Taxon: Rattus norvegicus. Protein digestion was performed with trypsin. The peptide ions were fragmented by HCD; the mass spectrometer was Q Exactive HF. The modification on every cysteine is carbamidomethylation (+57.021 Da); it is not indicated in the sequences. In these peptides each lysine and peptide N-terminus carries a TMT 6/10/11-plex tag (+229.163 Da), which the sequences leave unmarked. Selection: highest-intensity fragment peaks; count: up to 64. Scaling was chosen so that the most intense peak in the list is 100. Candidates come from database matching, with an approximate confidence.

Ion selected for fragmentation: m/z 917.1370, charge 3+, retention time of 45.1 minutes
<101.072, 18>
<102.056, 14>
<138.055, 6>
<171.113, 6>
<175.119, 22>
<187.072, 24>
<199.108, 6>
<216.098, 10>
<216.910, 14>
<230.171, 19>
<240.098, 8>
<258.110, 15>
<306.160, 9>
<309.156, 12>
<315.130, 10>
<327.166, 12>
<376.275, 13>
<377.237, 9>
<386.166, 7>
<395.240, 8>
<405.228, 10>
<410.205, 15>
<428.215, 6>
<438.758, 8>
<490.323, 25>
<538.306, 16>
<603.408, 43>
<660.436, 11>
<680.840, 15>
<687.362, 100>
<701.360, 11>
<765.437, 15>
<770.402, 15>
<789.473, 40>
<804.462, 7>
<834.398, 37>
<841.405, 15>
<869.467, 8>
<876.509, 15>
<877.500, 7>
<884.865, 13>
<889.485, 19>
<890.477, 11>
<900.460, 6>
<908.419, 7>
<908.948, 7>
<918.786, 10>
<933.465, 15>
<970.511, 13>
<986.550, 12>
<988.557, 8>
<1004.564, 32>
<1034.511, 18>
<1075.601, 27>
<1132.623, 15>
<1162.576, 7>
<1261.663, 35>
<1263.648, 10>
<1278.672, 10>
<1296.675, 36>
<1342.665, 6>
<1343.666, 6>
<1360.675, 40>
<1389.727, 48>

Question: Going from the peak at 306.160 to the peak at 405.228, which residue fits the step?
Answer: Difference 99.068, in line with valine (V) (residue mass 99.068).

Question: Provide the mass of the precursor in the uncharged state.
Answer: 2748.389 Da, the result of (m/z minus 1.00728) times 3.

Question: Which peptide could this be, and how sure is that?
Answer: FIIGESQAGEQPTQTVM[+15.9949]PGQVMR [0.99]

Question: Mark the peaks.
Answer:
101.072 → imm(Q)
102.056 → imm(E)
171.113 → internal-IG
175.119 → y1
187.072 → internal-GE
199.108 → internal-PT
216.098 → internal-SQ
230.171 → intact tag
240.098 → internal-EQ-H2O
258.110 → internal-EQ
306.160 → y2
309.156 → internal-QPT-H2O
315.130 → internal-GEQ
327.166 → internal-QPT
377.237 → b1
386.166 → internal-QAGE
405.228 → y3
428.215 → internal-PTQT
490.323 → b2
603.408 → b3
660.436 → b4
680.840 → y12++
687.362 → y6
770.402 → y7-CH4SO
789.473 → b5
834.398 → y7
869.467 → y8-CH4SO
876.509 → b6
933.465 → y8
970.511 → y9-CH4SO
986.550 → b7-H2O
1004.564 → b7
1034.511 → y9
1075.601 → b8
1132.623 → b9
1162.576 → y10
1261.663 → b10
1296.675 → y12-CH4SO
1342.665 → y12-H2O
1343.666 → y12-H2O isotope
1360.675 → y12
1389.727 → b11

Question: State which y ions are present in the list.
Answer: y1, y2, y3, y6, y7, y8, y9, y10 and y12.

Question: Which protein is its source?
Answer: Gephyrin (Gphn, Q03555), residues 420 to 442.